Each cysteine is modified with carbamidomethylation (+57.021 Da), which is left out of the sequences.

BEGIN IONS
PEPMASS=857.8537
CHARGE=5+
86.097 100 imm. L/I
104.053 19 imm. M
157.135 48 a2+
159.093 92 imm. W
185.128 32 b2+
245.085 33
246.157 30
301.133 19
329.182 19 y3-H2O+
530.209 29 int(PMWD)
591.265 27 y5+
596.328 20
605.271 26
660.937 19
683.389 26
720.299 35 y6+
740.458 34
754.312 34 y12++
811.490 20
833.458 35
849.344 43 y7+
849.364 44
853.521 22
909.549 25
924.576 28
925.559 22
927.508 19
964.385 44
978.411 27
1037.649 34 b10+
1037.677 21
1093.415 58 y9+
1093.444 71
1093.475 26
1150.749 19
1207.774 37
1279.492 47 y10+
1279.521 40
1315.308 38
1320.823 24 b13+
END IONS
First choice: AIVDGNLKLILGLIWTLILHYSISMPMWDEEEDEEAK
Confidence: strong, 90%
Calculated mass: 4284.1738 Da
Error: +13.6 ppm
Intensity explained: 46%
Bond coverage: 9 of 36
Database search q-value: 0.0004
Order not fixed by the main ion series: A1-I2, V3-I10, L11-L13, I14-M25, P26-M27, D29-E30, D33-K37

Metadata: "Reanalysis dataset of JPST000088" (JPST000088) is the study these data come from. Species sampled: Homo sapiens. Proteins were digested with trypsin. What were the spectra measured on? TripleTOF 5600.